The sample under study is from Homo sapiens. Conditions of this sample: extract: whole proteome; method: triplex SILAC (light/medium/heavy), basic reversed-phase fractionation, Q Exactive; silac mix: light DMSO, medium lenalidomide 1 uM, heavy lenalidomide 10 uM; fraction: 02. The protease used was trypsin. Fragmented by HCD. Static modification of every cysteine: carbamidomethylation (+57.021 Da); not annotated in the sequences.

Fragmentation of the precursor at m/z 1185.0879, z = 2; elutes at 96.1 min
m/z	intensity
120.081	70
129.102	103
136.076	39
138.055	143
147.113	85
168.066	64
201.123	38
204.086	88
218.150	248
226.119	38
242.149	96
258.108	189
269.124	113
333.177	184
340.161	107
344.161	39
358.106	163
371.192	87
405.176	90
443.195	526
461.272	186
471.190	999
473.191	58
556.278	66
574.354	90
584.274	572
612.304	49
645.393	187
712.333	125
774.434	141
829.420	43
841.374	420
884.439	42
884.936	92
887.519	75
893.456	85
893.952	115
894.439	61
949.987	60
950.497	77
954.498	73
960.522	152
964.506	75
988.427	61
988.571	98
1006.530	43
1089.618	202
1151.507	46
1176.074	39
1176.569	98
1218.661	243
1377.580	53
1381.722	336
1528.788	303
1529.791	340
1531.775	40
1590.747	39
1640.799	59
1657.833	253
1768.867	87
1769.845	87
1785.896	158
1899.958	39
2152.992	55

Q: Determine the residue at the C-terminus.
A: K = lysine.

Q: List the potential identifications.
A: [Gln->pyro-Glu]-QMDLLQEFYETTLEALKDAK, secure, 99%

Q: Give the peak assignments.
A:
y1 147.113
y2 218.150
y3 333.177
y4 461.272
y5 574.354
y6 645.393
y7 774.434
y8 887.519
y9 988.571
y10 1089.618
y11 1218.661
y12 1381.722
y13 1528.788
y14 1657.833
y14²⁺ 829.420
y15 1785.896
y15²⁺ 893.456
y16²⁺ 949.987
y17²⁺ 1006.530
b3 358.106
b4 471.190
b5 584.274
b6 712.333
b7 841.374
b9 1151.507
y1-H2O 129.102
y2-NH3 201.123
y14-NH3 1640.799
y15-NH3 1768.867
y15-H2O²⁺ 884.439
y15-NH3²⁺ 884.936
a4 443.195
a5 556.278
precursor-H2O²⁺ 1176.074
precursor-NH3²⁺ 1176.569
internal LQ 242.149
internal QE 258.108
internal LQE 371.192
internal QEF 405.176
F immonium 120.081
Y immonium 136.076
y15²⁺ iso1 893.952
y16²⁺ iso1 950.497
y13 iso1 1529.791